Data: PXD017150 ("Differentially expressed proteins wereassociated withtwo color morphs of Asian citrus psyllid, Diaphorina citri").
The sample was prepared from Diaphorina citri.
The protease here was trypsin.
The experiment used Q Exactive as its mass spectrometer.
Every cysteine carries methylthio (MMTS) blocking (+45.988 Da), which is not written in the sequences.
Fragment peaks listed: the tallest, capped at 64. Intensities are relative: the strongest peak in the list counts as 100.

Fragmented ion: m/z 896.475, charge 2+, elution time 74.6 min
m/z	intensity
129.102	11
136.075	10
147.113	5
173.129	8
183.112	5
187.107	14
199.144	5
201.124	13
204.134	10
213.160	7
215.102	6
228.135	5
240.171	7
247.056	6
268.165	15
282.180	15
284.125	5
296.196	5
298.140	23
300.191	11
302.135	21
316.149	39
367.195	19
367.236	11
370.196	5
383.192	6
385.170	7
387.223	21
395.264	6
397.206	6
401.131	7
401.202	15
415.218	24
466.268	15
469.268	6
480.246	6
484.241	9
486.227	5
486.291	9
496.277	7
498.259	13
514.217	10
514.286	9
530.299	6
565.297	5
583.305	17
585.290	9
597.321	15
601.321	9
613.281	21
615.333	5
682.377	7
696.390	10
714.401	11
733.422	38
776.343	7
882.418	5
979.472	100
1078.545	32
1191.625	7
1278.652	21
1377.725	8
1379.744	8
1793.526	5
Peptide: LSDVVSLVPCPGIVYGK
Conf.: 0.99
Elemental formula: C81H134N18O23S2
Calculated mass: 1790.9311 Da
Cleavages seen: 13 of 16
From protein: Transitional endoplasmic reticulum ATPase-like (LOC113465407, A0A3Q0IHN5)
Protein positions: 90-106
Taxon: Diaphorina citri
Measured neutral mass: 1790.935 Da
Order taken from the database: L1-S2, P11-I13
Ions assigned: 147.113 (y1) | 204.134 (y2) | 367.195 (y3) | 466.268 (y4) | 733.422 (y7) | 882.418 (y8) | 979.472 (y9) | 1078.545 (y10) | 1191.625 (y11) | 1278.652 (y12) | 1377.725 (y13) | 201.124 (b2) | 316.149 (b3) | 415.218 (b4) | 514.286 (b5) | 601.321 (b6) | 714.401 (b7) | 129.102 (y1-18) | 187.107 (y2-17) | 183.112 (b2-18) | 298.140 (b3-18) | 397.206 (b4-18) | 496.277 (b5-18) | 583.305 (b6-18) | 696.390 (b7-18) | 173.129 (a2) | 387.223 (a4) | 486.291 (a5) | 199.144 (int VV) | 213.160 (int LV) | 215.102 (int DV) | 247.056 (int PC) | 268.165 (int PGI) | 282.180 (int VSL-18) | 284.125 (int SDV-18) | 300.191 (int VSL) | 302.135 (int SDV) | 367.236 (int PGIV) | 401.131 (int PCPG) | 401.202 (int SDVV) | 514.217 (int PCPGI) | 530.299 (int PGIVY) | 613.281 (int PCPGIV) | 136.075 (immonium Y)